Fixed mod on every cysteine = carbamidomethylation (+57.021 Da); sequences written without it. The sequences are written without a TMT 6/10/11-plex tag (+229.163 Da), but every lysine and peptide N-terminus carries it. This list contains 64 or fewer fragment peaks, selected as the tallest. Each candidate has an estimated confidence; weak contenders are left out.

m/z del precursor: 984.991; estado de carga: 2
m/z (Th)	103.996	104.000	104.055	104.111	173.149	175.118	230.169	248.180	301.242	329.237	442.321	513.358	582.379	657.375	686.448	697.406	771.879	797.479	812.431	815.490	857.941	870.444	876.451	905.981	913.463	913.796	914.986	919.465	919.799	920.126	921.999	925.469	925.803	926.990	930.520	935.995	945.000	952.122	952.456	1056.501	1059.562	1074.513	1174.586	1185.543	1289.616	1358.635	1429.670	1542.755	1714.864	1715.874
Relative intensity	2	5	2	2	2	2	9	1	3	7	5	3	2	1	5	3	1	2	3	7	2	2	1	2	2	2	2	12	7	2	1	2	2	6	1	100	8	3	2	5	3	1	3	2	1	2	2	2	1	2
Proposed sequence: VLAS(+79.97)DDEDEGPKR
Chance of being right: 0.99
Calculated monoisotopic mass: 1967.9607 Da
Bonds covered: 10 of 12
From protein: Protein IWS1 homolog isoform X1 (iws1, A0A8M1RRH3)
Protein's organism: Danio rerio
Measured neutral mass: 1967.967 Da
Fragment assignments:
936.00 precursor-H3PO4 2+
230.17 cleaved tag
815.49 y5
329.24 b1
686.45 y4
1056.50 b8-H3PO4
442.32 b2
301.24 a1
513.36 b3
1174.59 y8
1059.56 y7
697.41 b5-H3PO4
812.43 b6-H3PO4
1185.54 b9-H3PO4
175.12 y1
1542.76 y12-H3PO4
1429.67 y11-H3PO4
1358.64 y10-H3PO4
582.38 b4-H3PO4
797.48 y5-H2O
1289.62 y9
930.52 y6
771.88 y12-H3PO4 2+

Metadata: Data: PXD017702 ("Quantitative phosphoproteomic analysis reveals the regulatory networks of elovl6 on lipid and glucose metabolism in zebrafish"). The sample material stems from Danio rerio. Liver lysis in 8 M urea, trypsin digestion, TMT labelling and pooling, high-pH reverse-phase fractionation into 6 fractions, IMAC phosphopeptide enrichment; nanoLC (EASY-nLC 1000) Q Exactive Plus DDA, HCD. Experimental condition: material: liver; extract: IMAC phosphopeptide enrichment; tmt mix: wild type and elovl6 knockout livers. Proteolytic enzyme: trypsin. Acquired on Q Exactive Plus with HCD.